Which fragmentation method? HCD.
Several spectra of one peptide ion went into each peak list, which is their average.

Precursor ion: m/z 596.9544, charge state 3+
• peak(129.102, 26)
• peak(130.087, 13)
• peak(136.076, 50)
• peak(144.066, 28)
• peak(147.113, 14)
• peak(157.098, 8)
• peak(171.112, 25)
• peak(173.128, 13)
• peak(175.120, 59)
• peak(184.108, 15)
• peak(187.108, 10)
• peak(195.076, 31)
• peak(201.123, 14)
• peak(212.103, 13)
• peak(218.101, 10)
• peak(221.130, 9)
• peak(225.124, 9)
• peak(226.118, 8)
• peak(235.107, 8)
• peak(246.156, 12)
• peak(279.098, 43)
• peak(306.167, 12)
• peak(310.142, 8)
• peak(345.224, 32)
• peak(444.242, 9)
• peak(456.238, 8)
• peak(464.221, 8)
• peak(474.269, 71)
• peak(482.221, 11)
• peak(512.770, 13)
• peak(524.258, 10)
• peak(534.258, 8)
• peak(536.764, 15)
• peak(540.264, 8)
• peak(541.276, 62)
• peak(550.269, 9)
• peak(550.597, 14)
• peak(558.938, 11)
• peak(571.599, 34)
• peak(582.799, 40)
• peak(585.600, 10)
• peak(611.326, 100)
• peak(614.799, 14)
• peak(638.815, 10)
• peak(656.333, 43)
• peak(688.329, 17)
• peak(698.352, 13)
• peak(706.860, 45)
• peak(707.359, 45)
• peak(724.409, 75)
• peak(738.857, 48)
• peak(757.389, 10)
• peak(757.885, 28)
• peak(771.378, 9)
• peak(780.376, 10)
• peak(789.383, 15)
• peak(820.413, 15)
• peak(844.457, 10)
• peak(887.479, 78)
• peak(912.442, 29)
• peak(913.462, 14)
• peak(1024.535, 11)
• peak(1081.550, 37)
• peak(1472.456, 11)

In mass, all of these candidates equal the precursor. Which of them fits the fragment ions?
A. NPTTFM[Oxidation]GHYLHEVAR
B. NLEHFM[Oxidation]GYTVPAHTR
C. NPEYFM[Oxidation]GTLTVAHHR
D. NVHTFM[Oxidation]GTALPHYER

A, sequence NPTTFM[Oxidation]GHYLHEVAR.

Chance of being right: 0.99
Peak assignments:
- immonium Y, 136.076
- int(VA), 171.112
- y1, 175.120
- a2, 184.108
- b2-NH3, 195.076
- b2, 212.103
- y2, 246.156
- y5++, 306.167
- y3, 345.224
- y7++, 444.242
- y4, 474.269
- y8++, 512.770
- y9++, 541.276
- y14+++, 558.938
- y10-CH4SO++, 582.799
- y5, 611.326
- y10++, 614.799
- y11-CH4SO++, 656.333
- y11++, 688.329
- y12-CH4SO++, 706.860
- y12-CH4SO++ 13C, 707.359
- y6, 724.409
- y12++, 738.857
- y13-CH4SO++, 757.389
- y13-H2O++, 780.376
- y13++, 789.383
- y7, 887.479
- y8, 1024.535
- y9, 1081.550